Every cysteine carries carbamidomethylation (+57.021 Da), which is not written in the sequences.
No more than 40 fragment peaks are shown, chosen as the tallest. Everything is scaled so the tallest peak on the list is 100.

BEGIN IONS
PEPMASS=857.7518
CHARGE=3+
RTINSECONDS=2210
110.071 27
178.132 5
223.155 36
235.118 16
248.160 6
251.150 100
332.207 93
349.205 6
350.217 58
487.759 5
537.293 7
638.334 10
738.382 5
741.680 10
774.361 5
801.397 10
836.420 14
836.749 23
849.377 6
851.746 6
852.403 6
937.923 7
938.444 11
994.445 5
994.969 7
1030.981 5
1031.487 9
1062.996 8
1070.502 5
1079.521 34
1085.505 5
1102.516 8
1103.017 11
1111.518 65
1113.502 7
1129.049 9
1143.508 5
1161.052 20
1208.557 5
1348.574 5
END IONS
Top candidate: HLVPHLYNLHDM[+15.9949]FHYTSTTTK, near certain, 99%
PTMs: oxidation on M12
Precursor error: -1.6 ppm
Intensity explained: 88%
Neutral mass: 2570.234 Da
Order not fixed by the main ion series: H1-L2, Y7-N8, L9-M12, S17-T18, T20-K21
Annotated peaks:
110.071	imm H
223.155	a(2)
235.118	int PH
248.160	y(2)
251.150	b(2)
332.207	b(3)-H2O
349.205	y(3)
350.217	b(3)
487.759	b(8) 2+
537.293	y(5)
638.334	y(6)
801.397	y(7)
836.420	precursor-CH4SO 3+
836.749	precursor-CH4SO 3+ 13C
851.746	precursor-H2O 3+
937.923	y(15) 2+
938.444	y(8)
994.445	y(16) 2+
1062.996	y(17) 2+
1079.521	y(18)-CH4SO 2+
1085.505	y(9)
1102.516	y(18)-H2O 2+
1103.017	b(18)-H2O 2+
1111.518	y(18) 2+
1129.049	y(19)-CH4SO 2+
1161.052	y(19) 2+

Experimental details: Species sampled: Homo sapiens. Protease used: trypsin. MS2 fragmentation method: HCD.